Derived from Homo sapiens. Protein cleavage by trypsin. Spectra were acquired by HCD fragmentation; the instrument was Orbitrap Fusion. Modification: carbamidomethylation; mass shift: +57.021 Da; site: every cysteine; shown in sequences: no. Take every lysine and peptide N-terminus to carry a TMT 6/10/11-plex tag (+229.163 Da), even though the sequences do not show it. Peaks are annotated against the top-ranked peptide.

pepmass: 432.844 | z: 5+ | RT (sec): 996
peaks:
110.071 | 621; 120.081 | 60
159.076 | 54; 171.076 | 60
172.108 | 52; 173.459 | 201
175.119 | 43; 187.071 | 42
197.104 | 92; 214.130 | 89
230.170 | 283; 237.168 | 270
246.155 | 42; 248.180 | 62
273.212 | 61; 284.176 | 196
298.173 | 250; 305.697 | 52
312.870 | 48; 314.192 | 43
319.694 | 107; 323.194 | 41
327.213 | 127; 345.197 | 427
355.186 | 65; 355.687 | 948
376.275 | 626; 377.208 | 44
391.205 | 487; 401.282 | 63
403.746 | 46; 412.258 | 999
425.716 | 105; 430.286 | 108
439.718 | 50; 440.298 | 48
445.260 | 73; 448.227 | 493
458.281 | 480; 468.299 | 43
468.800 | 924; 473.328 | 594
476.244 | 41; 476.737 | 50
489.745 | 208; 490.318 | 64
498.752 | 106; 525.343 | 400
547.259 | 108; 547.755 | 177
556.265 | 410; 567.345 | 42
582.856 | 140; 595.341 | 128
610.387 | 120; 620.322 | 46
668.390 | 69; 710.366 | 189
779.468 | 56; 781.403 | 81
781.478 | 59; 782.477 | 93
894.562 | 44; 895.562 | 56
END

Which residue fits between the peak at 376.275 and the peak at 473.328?
Spacing 97.053 -> proline (P), residue mass 97.053.

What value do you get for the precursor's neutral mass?
Computed: 2159.184 Da. Method: (m/z − 1.00728) × 5.

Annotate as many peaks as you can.
110.07 imm(H); 159.08 int(DA-CO); 187.07 int(DA); 214.13 int(GR); 230.17 whole tag; 237.17 y(2)^2; 298.17 b(3)^2; 305.70 y(3)^2; 312.87 y(6)^3; 327.21 int(IGR); 345.20 b(1); 355.69 b(4)^2; 376.28 y(1); 391.21 b(5)^2; 403.75 y(5)-NH3^2; 412.26 y(5)^2; 430.29 a(2); 439.72 b(6)-NH3^2; 440.30 int(LIGR); 448.23 b(6)^2; 458.28 b(2); 468.80 y(6)^2; 473.33 y(2); 489.75 b(7)-H2O^2; 498.75 b(7)^2; 525.34 y(7)^2; 547.26 b(8)-H2O^2; 547.76 b(8)-NH3^2; 556.27 b(8)^2; 567.35 a(3); 582.86 y(8)^2; 595.34 b(3); 610.39 y(3); 710.37 b(4); 781.40 b(5)

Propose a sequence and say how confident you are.
DLHDANTDLIGRHPK - 99%